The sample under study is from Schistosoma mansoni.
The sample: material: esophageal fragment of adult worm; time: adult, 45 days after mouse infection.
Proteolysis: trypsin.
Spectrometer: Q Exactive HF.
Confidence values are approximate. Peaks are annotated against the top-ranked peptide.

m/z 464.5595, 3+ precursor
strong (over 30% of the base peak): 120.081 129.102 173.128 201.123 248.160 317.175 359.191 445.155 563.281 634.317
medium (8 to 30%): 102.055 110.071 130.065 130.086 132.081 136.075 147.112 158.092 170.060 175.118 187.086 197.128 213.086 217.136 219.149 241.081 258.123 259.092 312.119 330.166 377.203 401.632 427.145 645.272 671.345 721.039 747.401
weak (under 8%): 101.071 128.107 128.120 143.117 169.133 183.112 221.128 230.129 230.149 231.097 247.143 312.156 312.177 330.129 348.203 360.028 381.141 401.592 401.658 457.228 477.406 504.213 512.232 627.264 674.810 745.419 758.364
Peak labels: 102.055 [immonium E], 129.102 [y1-H2O], 130.086 [y1-NH3], 147.112 [y1], 173.128 [a2], 183.112 [b2-H2O], 201.123 [b2], 213.086 [int(ET-H2O)], 230.129 [int(AW-CO)], 230.149 [y2-H2O], 231.097 [int(ET)], 241.081 [int(EE-H2O)], 248.160 [y2], 258.123 [int(AW)], 259.092 [int(EE)], 312.119 [int(EEA-H2O)], 312.156 [b3-H2O], 330.129 [int(EEA)], 330.166 [b3], 359.191 [y3-H2O], 377.203 [y3], 445.155 [int(EEAD)], 512.232 [b5-H2O], 563.281 [y4], 627.264 [b6-H2O], 634.317 [y5], 645.272 [b6], 747.401 [y6]
Best candidate: TVEEADIAWETK
P(correct): 99%
Also possible: none close
Mods: none | Molecular formula: C61H94N14O23 | Calculated monoisotopic mass: 1390.6616 Da | Precursor mass error: -3.6 ppm | Matched intensity: 66% | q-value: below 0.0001 | Precursor neutral mass: 1390.657 Da | Order not fixed by the main ion series: T1-V2, E4-D6